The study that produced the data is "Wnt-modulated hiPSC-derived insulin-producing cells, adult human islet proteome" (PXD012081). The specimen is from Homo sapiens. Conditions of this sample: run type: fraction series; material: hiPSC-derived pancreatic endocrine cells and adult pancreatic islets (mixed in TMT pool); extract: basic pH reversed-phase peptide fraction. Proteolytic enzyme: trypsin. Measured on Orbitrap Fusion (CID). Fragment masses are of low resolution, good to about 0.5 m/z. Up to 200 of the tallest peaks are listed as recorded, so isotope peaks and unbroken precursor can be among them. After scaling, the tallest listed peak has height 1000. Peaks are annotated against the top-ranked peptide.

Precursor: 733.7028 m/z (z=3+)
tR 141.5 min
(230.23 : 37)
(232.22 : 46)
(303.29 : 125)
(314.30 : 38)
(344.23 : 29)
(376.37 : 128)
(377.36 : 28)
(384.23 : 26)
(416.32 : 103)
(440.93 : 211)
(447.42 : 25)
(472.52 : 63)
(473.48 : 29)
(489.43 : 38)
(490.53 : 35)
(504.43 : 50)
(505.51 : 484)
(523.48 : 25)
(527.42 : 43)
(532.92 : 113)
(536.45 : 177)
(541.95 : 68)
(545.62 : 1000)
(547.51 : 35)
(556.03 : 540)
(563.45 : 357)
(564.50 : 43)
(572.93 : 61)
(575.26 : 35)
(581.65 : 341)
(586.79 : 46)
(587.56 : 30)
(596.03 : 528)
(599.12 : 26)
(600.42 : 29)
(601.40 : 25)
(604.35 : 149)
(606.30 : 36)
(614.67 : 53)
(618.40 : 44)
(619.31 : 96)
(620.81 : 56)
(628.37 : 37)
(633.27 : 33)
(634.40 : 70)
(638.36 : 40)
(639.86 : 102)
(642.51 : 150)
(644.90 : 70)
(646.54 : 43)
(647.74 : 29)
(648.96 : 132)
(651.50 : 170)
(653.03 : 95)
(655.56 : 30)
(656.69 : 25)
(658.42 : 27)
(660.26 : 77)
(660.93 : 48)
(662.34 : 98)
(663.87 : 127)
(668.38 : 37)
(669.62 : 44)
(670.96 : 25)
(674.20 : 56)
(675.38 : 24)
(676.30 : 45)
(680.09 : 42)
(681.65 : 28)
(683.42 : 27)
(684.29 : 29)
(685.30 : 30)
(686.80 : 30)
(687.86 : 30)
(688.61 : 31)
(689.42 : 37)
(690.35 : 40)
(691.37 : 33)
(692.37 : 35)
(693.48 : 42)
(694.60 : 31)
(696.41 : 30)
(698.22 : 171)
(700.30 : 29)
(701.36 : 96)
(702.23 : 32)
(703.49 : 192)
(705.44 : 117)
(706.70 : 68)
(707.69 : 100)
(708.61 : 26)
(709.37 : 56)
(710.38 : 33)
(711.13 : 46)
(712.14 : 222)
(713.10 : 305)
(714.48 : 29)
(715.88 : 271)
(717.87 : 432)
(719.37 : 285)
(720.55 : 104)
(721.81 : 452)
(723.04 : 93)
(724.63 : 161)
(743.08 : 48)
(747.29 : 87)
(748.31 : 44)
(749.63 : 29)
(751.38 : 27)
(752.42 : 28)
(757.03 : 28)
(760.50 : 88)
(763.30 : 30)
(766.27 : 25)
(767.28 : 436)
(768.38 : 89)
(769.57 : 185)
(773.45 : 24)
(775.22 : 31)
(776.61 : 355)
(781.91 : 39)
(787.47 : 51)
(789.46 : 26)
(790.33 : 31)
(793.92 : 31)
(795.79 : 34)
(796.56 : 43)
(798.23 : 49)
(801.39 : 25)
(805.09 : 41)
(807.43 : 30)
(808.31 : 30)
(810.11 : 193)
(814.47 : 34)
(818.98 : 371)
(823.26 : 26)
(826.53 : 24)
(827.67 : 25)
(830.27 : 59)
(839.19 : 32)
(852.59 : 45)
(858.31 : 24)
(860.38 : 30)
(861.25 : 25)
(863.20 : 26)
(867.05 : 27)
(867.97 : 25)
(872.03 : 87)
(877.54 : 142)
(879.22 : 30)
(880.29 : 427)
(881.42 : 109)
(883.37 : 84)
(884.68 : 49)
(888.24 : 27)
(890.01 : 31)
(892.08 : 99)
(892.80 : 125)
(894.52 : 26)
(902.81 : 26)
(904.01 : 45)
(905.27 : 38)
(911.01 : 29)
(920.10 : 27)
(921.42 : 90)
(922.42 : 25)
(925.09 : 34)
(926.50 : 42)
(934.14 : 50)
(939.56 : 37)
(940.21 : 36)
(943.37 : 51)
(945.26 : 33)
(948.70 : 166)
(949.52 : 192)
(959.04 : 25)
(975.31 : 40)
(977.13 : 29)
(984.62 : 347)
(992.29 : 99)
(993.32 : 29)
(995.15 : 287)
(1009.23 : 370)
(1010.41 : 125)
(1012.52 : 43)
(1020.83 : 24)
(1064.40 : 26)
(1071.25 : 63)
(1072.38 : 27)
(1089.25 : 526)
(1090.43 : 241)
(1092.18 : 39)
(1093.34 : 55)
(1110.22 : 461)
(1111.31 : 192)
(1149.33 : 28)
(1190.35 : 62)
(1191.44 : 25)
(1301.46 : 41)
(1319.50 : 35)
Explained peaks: 303.29 is y3 +AGR; 416.32 is y4 +I; 563.45 is y5 +F; 662.34 is y6 +V; 719.37 is y7 +G; 776.61 is y8 +G; 877.54 is y9 +T; 992.29 is y10 +D; 1089.25 is y11 +P; 545.62 is y11^2; 596.03 is y12^2 +T; 1319.50 is y13 +E; 767.28 is b4; 880.29 is b5 +I; 1009.23 is b6 +E; 1110.22 is b7 +T; 712.14 is b10^2 +PDT; 769.57 is b12^2 +GG; 818.98 is b13^2 +V; 892.80 is b14^2 +F; 984.62 is b16^2 +IA; 701.36 is y7-H2O; 703.49 is b10-H2O^2; 760.50 is b12-H2O^2; 883.37 is b14-H2O^2; 604.35 is b3 or b8^2; 564.50 is y5 M+1; 702.23 is y7-H2O M+1; 720.55 is y7 M+1; 768.38 is b4 M+1; 881.42 is b5 M+1; 993.32 is y10 M+1; 1010.41 is b6 M+1; 1090.43 is y11 M+1; 1111.31 is b7 M+1
ID: [+229.1629]-C[+57.0215]DVYIETPDTGGVFIAGR
Confidence: confident, 99%
Modifications: a TMT 6/10/11-plex tag on the N-terminus and carbamidomethylation on C1; Bonds covered: 13 of 17; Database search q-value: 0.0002; Order taken from the database: C1-Y4, G17-R18